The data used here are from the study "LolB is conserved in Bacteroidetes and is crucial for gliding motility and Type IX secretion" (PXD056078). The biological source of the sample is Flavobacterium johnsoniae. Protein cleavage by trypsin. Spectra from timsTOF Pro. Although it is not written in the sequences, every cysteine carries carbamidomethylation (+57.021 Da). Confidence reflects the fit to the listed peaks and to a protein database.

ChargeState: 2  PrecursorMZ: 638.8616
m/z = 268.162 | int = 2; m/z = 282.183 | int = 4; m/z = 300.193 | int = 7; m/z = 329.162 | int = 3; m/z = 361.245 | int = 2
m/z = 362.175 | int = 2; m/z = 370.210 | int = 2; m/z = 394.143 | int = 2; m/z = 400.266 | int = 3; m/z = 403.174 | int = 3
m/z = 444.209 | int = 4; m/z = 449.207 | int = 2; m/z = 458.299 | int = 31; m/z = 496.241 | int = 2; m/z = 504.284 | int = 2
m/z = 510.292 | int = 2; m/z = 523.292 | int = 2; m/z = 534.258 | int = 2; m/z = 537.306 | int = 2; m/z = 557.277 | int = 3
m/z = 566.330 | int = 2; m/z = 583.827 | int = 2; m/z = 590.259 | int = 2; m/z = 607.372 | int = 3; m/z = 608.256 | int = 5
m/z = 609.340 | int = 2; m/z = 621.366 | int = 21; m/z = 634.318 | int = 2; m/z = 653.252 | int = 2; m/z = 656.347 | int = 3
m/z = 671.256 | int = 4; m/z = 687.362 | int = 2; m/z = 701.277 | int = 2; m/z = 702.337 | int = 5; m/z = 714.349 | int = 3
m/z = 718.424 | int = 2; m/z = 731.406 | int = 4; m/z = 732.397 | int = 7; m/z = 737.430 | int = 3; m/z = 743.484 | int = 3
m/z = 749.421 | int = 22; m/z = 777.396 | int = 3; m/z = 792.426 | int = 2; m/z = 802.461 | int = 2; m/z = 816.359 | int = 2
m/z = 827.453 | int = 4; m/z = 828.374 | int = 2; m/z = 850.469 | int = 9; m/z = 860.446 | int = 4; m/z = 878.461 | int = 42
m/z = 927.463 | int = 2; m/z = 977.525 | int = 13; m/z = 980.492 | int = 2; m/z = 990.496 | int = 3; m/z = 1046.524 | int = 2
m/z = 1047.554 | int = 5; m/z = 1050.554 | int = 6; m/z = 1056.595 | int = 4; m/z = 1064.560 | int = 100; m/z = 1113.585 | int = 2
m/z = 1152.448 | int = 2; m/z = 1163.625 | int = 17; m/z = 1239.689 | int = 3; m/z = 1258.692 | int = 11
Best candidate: LVSVEQYPTLK (prob. 0.99)
Modified residues: none
Formula: C59H97N13O18
Theoretical neutral mass: 1275.7075 Da
Backbone bonds with an ion: 8 of 10
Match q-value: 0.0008
Peptide ends: one end was not made by the enzyme
Order not shown by the fragments: T9-K11
Peak labels: 282.183 [b3-H2O], 300.193 [b3], 361.245 [y3], 444.209 [int(SVEQ)], 458.299 [y4], 510.292 [b5-H2O], 621.366 [y5], 731.406 [y6-H2O], 732.397 [y6-NH3], 749.421 [y6], 860.446 [y7-H2O], 878.461 [y7], 977.525 [y8], 1047.554 [y9-NH3], 1064.560 [y9], 1113.585 [b10-NH3], 1163.625 [y10]